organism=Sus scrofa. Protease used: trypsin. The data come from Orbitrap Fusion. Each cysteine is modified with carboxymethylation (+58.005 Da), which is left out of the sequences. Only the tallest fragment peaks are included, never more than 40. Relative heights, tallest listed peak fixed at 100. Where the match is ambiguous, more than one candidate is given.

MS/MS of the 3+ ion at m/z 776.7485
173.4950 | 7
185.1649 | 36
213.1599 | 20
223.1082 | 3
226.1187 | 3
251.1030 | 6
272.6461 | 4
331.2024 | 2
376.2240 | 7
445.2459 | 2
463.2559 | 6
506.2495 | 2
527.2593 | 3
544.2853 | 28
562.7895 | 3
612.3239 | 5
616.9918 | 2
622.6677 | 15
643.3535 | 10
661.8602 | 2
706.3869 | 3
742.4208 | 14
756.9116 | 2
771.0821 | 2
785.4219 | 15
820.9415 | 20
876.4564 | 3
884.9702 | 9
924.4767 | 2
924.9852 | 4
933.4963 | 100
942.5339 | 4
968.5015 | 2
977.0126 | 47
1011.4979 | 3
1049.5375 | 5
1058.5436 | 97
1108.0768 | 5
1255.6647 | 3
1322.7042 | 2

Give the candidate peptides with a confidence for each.
LVYSPQAGTRPSESIVVPGNTR
Assignment confidence: 99%

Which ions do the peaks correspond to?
{"933.4963": "y18 2+", "1058.5436": "y20 2+", "977.0126": "y19 2+", "185.1649": "a2", "544.2853": "y5", "213.1599": "b2", "820.9415": "y16 2+", "785.4219": "y15 2+", "742.4208": "y7", "643.3535": "y6", "884.9702": "y17 2+", "376.2240": "b3", "251.1030": "int. YS", "463.2559": "b4", "1049.5375": "y20-H2O 2+", "1108.0768": "y21 2+", "272.6461": "y5 2+", "942.5339": "y9", "924.9852": "y18-NH3 2+", "226.1187": "int. PQ", "1255.6647": "y12", "223.1082": "int. YS-CO", "706.3869": "y13 2+", "876.4564": "y17-NH3 2+", "527.2593": "y5-NH3", "756.9116": "y14 2+", "445.2459": "b4-H2O", "968.5015": "y19-NH3 2+"}

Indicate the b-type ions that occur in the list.
b2, b3 and b4.